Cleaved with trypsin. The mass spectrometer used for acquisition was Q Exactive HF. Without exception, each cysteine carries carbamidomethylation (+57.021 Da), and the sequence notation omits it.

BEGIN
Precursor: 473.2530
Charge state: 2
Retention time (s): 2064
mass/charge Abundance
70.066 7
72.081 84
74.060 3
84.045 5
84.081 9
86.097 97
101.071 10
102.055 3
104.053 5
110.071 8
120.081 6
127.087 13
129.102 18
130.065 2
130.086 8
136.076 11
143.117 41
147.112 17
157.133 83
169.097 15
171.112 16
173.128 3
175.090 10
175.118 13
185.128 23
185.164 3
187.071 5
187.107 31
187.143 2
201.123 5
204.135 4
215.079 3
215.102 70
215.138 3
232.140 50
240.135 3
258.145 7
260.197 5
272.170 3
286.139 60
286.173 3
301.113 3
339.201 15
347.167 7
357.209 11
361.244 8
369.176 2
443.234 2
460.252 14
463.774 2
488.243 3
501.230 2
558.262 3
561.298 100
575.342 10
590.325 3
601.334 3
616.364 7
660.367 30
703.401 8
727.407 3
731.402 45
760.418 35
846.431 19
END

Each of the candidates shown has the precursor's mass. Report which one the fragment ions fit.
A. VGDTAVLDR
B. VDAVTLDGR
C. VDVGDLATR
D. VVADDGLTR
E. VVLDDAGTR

B: VDAVTLDGR.

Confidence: high, 99%
Ions assigned: y5 = 561.298 | immonium L/I = 86.097 | immonium V = 72.081 | b2 = 215.102 | b3 = 286.139 | y2 = 232.140 | y7 = 731.402 | int(AV-CO) = 143.117 | a2 = 187.107 | y6 = 660.367 | y8 = 846.431 | int(AV) = 171.112 | y4 = 460.252 | y1 = 175.118 | y3 = 347.167 | a3 = 258.145 | int(DA) = 187.071 | int(VT) = 201.123 | int(TL) = 215.138 | int(VT-CO) = 173.128 | immonium T = 74.060 | int(TL-CO) = 187.143